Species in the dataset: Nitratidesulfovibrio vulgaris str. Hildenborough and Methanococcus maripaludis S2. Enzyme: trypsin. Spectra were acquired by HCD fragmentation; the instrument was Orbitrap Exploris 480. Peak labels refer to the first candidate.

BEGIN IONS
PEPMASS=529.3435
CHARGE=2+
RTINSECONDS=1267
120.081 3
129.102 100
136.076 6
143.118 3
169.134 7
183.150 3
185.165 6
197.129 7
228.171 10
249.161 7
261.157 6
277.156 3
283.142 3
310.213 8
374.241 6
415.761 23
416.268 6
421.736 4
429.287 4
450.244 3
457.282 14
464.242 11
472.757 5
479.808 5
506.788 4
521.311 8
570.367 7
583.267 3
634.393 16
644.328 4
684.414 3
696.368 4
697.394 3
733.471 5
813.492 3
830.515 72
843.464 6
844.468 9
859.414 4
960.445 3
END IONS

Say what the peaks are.
261.16 y2; 374.24 y3; 521.31 y4; 634.39 y5; 830.52 y7; 415.76 y7(2+); 479.81 y8(2+); 228.17 b2; 129.10 y1-18; 813.49 y7-17; 310.21 int PVL; 457.28 int PVLF; 570.37 int PVLFI; 684.41 int PVLFIN; 120.08 imm(F)

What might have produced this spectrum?
VKPVLFINK
Confidence in the match: firm, 99%

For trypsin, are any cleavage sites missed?
Zero.